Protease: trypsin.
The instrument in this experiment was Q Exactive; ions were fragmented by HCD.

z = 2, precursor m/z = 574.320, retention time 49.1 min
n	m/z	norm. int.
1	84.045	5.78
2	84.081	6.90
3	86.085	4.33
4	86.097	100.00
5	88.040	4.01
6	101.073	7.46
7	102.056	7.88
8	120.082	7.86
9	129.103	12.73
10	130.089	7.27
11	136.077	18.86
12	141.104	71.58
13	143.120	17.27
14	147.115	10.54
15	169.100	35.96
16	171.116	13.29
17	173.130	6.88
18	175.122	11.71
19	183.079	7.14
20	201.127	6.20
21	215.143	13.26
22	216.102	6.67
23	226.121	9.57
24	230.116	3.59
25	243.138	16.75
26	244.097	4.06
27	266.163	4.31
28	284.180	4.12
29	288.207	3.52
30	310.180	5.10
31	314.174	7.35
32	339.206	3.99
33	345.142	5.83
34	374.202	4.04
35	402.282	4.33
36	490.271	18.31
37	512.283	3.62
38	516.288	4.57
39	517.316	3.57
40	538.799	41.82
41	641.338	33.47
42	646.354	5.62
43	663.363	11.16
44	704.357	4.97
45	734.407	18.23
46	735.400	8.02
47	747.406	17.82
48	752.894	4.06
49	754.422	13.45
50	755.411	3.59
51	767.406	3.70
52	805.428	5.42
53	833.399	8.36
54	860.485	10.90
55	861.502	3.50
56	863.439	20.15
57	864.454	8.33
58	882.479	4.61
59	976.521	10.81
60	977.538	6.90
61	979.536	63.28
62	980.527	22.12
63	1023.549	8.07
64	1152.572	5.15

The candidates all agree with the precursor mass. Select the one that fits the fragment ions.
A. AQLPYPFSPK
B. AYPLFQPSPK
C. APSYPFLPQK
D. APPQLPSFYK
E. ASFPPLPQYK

Candidate D. A count of matched b and y ions gives 2 for A, 2 for B, 5 for C, 9 for D and 3 for E.

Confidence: 99%
What each peak is:
m/z 147.115: y1+
m/z 310.180: y2+
m/z 641.338: y5+
m/z 754.422: y6+
m/z 882.479: y7+
m/z 979.536: y8+
m/z 490.271: y8++
m/z 538.799: y9++
m/z 169.100: b2+
m/z 129.103: y1-H2O+
m/z 130.089: y1-NH3+
m/z 141.104: a2+
m/z 226.121: int. PQ
m/z 339.206: int. PQL
m/z 84.045: Q-NH3 immonium
m/z 84.081: K-NH3 immonium
m/z 86.097: L/I immonium
m/z 101.073: Q immonium
m/z 120.082: F immonium
m/z 136.077: Y immonium